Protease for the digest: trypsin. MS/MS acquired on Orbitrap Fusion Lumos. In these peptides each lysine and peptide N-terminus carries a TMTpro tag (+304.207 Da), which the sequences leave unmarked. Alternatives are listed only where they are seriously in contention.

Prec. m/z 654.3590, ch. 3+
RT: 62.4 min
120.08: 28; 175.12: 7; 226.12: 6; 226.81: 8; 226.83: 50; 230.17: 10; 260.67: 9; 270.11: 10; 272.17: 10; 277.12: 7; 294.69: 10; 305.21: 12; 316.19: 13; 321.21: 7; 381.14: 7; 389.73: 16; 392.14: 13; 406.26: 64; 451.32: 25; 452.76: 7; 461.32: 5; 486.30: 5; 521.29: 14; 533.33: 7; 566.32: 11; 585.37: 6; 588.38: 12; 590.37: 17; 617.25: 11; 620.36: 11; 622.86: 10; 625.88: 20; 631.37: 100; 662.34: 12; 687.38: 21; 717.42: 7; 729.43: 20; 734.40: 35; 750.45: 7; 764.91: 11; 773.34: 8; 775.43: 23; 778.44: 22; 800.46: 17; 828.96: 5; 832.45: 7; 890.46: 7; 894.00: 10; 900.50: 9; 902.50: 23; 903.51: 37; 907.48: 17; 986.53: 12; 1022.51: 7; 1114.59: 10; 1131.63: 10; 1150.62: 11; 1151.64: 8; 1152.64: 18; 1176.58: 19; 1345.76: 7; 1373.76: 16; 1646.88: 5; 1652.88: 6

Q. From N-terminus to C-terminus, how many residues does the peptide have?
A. 17 residues in total.

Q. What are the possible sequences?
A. SEVNLGAGEAGSVTIPR
Posterior probability: 0.99

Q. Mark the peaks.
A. y1 175.12 | y2 272.17 | whole tag 305.21 | y4 486.30 | b2 521.29 | y5 585.37 | b3 620.36 | y7 729.43 | b4 734.40 | y8 800.46 | y10 986.53 | y12 1114.59
Probably mixed in: NQDLGPFISHEMNR (3+), giving b3 662.34 | y6 773.34 | b4 775.43 | b5 832.45